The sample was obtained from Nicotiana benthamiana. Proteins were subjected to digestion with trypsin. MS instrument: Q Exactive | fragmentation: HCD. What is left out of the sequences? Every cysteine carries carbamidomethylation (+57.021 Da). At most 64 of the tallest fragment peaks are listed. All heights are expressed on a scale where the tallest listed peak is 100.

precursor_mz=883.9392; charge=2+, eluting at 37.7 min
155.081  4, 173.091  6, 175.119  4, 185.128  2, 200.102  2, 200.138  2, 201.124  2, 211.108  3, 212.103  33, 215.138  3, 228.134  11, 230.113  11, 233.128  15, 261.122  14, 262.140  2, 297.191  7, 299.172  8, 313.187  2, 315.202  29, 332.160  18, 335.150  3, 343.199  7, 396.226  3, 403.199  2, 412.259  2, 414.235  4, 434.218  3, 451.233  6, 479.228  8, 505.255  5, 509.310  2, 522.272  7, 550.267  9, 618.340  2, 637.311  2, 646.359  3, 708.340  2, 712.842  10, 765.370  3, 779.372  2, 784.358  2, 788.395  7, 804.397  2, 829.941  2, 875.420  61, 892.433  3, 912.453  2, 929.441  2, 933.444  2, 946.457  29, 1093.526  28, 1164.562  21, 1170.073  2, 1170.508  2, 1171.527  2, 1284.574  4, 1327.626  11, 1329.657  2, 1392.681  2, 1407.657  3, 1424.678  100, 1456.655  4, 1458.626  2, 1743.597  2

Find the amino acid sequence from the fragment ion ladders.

The precursor at m/z 883.9392 with charge 2+ has a neutral mass of 1765.864 Da.

Reading from the C-terminal end, the y series starts at water plus a proton (19.018):
y1 175.119: +156.101 = R
y2 335.150: +160.031 = C(+57.02)
y3 434.218: +99.068 = V
y4 505.255: +71.037 = A
y5 618.340: +113.085 = L/I
y7 875.420: +257.080 = tentatively C(+57.02) + P, order unknown
y8 946.457: +71.037 = A
y9 1093.526: +147.069 = F
y10 1164.562: +71.036 = A
y11 1327.626: +163.064 = Y
y12 1424.678: +97.052 = P
From the final y ion to the whole peptide (MH+): 342.19 = tentatively R + W, order unknown

The b ladder begins at 1.007 (a proton) and is read from the N-terminus:
b2 173.091: +172.084 = tentatively A + T, order unknown
b3 230.113: +57.022 = G
b4 343.199: +113.086 = L/I

So far the sequence reads (172.084 Da)GLPYAFA(257.080 Da)LAVCR, with masses in place of the unread parts. L is written for L/I.

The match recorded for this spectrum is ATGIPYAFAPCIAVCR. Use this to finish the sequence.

172.084 = AT (calculated 172.085)
257.080 = PC[Carbamidomethyl] (calculated 257.083)
Calculated mass 1765.864 Da; observed 1765.864 Da.

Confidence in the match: confident, 99%
Matched peaks:
155.081 b(2)-H2O
173.091 b(2)
175.119 y(1)
185.128 internal IA
212.103 b(3)-H2O
230.113 b(3)
233.128 internal PY-CO
261.122 internal PY
315.202 a(4)
332.160 internal PYA
335.150 y(2)
343.199 b(4)
434.218 y(3)
479.228 internal PYAF
505.255 y(4)
550.267 internal PYAFA
618.340 y(5)
712.842 y(12)^2
875.420 y(7)
946.457 y(8)
1093.526 y(9)
1164.562 y(10)
1327.626 y(11)
1407.657 y(12)-NH3
1424.678 y(12)